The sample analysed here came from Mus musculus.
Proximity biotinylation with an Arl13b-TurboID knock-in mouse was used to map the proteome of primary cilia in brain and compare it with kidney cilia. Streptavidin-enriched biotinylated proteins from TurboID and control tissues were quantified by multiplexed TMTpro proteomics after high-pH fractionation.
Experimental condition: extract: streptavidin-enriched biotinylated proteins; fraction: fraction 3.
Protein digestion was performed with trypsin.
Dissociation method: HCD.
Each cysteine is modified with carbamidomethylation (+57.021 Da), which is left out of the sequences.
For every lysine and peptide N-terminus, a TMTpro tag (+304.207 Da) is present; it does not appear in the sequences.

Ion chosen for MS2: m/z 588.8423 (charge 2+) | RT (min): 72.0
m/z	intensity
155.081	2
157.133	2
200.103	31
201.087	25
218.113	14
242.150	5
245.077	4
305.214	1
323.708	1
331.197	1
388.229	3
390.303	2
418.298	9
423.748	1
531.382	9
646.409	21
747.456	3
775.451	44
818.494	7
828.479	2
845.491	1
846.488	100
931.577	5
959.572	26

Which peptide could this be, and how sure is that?
LLDEAIQA (prob. 99%)

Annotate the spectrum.
y2 +QA = 218.113 | y3 +I = 331.197 | b1 +L = 418.298 | b2 +L = 531.382 | b3 +D = 646.409 | b4 +E = 775.451 | b5 +A = 846.488 | b6 +I = 959.572 | y2-H2O = 200.103 | y2-NH3 = 201.087 | b5-H2O = 828.479 | a1 = 390.303 | a4 = 747.456 | a5 = 818.494 | a6 = 931.577 | int IQ = 242.150 | int DE = 245.077 | tag ion = 305.214

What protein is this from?
Vacuolar protein sorting-associated protein 35 (Vps35, Q9EQH3), residues 15 to 22.

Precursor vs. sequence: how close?
Error -1.9 ppm vs. calculated m/z 588.8434.